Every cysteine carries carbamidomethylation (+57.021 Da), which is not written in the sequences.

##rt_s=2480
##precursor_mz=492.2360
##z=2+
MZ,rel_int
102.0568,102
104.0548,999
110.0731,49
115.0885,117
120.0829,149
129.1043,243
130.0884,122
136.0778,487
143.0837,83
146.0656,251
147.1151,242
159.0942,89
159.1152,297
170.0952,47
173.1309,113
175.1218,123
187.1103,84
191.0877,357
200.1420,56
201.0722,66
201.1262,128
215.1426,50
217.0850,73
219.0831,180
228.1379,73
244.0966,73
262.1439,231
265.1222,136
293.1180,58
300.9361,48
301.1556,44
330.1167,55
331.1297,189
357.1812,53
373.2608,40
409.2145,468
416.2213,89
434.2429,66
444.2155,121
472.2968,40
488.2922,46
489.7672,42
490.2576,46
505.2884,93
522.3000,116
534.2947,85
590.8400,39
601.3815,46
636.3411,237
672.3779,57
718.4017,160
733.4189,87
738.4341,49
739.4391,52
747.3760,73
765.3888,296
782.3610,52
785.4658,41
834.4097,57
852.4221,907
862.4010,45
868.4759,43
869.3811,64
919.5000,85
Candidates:
  MSENIFDK, 0.99
PTMs: none
Chemical formula: C42H66N10O15S
Intensity explained: 61%
Bond coverage: 7 of 7
Source protein: Acyl carrier protein (acpA, A0A1D2KVW7)
Taxon: Brochothrix thermosphacta
Observed mass: 982.457 Da
Order not fixed by the main ion series: none
Fragment annotation:
| m/z | ion |
|---|---|
| 104.0548 | imm(M) |
| 852.4221 | y7 |
| 409.2145 | y3 |
| 191.0877 | a2 |
| 765.3888 | y6 |
| 129.1043 | y1-H2O |
| 147.1151 | y1 |
| 636.3411 | y5 |
| 262.1439 | y2 |
| 331.1297 | int. SEN |
| 219.0831 | b2 |
| 120.0829 | imm(F) |
| 130.0884 | y1-NH3 |
| 444.2155 | int. SENI |
| 522.3000 | y4 |
| 102.0568 | imm(E) |
| 244.0966 | int. EN |
| 228.1379 | int. NI |
| 217.0850 | int. SE |
| 747.3760 | y6-H2O |
| 201.0722 | b2-H2O |
| 834.4097 | y7-H2O |
| 200.1420 | int. NI-CO |
| 330.1167 | b3-H2O |
| 357.1812 | int. ENI |

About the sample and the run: The sample: material: bacterial cells; medium: meat simulation medium; time: exponential growth phase. Cleavage enzyme: trypsin. The spectra come from Q Exactive HF-X, and fragmentation was by HCD.